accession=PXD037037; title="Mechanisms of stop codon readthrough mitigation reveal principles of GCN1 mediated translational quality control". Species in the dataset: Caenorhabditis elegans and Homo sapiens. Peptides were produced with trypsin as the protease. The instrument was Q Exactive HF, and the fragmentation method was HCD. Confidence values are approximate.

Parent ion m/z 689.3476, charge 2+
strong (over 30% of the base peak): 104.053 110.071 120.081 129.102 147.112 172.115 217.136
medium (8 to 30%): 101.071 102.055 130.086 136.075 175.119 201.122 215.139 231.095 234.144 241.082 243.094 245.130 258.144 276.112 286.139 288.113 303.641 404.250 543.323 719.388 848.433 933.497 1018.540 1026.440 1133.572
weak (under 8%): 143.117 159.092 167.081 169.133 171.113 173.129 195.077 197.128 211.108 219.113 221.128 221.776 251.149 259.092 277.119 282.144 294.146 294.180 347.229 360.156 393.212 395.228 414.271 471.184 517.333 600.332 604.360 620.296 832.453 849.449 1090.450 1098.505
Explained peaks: 147.112 = y1 | 234.144 = y2 | 347.229 = y3 | 404.250 = y4 | 517.333 = y5 | 604.360 = y6 | 719.388 = y7 | 848.433 = y8 | 1018.540 = y10 | 1133.572 = y11 | 245.130 = b2 | 360.156 = b3 | 129.102 = y1-H2O | 130.086 = y1-NH3 | 217.136 = a2 | 258.144 = internal SIG | 286.139 = internal LN[Deamidated]G | 102.055 = immonium E | 104.053 = immonium M
Suggested sequence: MLN[Deamidated]GLEDSIGLSK
Confidence: near certain, 99%
Mods: deamidation on N3
Chemical formula: C58H100N14O22S
Theoretical neutral mass: 1376.6857 Da
Mass error: -3.7 ppm
Bonds covered: 10 of 12
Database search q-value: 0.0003
Taxon: Homo sapiens